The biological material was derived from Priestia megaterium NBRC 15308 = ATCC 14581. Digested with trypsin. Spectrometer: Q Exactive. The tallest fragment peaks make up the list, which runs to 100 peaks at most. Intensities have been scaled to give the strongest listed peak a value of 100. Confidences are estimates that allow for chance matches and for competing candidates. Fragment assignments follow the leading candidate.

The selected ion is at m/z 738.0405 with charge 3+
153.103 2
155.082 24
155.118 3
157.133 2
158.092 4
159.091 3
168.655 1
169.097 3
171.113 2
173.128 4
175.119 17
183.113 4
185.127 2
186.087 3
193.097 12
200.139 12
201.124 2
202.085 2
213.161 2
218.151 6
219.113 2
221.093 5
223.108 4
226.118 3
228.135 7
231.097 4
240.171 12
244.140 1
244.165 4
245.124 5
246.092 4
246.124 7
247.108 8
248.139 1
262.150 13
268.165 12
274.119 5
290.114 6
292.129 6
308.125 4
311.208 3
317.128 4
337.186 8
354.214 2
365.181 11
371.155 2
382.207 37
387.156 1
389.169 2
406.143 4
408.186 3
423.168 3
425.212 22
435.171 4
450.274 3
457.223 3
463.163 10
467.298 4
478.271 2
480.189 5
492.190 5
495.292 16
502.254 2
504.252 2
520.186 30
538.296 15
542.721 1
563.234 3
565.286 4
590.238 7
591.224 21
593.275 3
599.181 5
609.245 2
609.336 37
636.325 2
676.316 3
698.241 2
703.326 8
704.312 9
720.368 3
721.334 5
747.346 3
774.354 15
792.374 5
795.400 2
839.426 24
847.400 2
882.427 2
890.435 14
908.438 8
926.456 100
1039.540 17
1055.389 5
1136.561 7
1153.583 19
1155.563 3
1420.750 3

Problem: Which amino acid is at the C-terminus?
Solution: Arginine (R)

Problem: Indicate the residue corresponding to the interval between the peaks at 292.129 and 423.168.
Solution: The residue mass of methionine (M) is 131.040, which matches the gap of 131.039.

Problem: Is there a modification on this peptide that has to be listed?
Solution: No.

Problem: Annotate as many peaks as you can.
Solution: [(175.12, "y1"), (262.15, "y2"), (425.21, "y3"), (538.30, "y4"), (609.34, "y5"), (839.43, "y7"), (926.46, "y8"), (1039.54, "y9"), (1153.58, "y10"), (1420.75, "y13"), (292.13, "b2"), (423.17, "b3"), (480.19, "b4"), (721.33, "b7"), (792.37, "b8"), (158.09, "y1-NH3"), (244.14, "y2-H2O"), (245.12, "y2-NH3"), (408.19, "y3-NH3"), (720.37, "y6-H2O"), (908.44, "y8-H2O"), (1136.56, "y10-NH3"), (274.12, "b2-H2O"), (406.14, "b3-NH3"), (463.16, "b4-NH3"), (520.19, "b5-NH3"), (590.24, "b6-H2O"), (591.22, "b6-NH3"), (703.33, "b7-H2O"), (704.31, "b7-NH3"), (774.35, "b8-H2O"), (1155.56, "b12-H2O"), (155.08, "int. PG"), (157.13, "int. AI-CO"), (169.10, "int. AP"), (171.11, "int. GI"), (173.13, "int. IS-CO"), (183.11, "int. IS-H2O"), (185.13, "int. AI"), (186.09, "int. GGA"), (200.14, "int. IN-CO"), (201.12, "int. IS"), (226.12, "int. APG"), (228.14, "int. IN"), (231.10, "int. TE"), (246.09, "int. MGG"), (268.17, "int. PGI"), (317.13, "int. MGGA"), (382.21, "int. PGIN"), (389.17, "int. STEA"), (495.29, "int. PGINI")]

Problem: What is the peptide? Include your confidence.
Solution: QYMGGAIAPGINISTEALYSR
Match probability: 99%

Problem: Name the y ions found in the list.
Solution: y1, y2, y3, y4, y5, y7, y8, y9, y10 and y13.

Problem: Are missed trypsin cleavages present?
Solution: None were missed.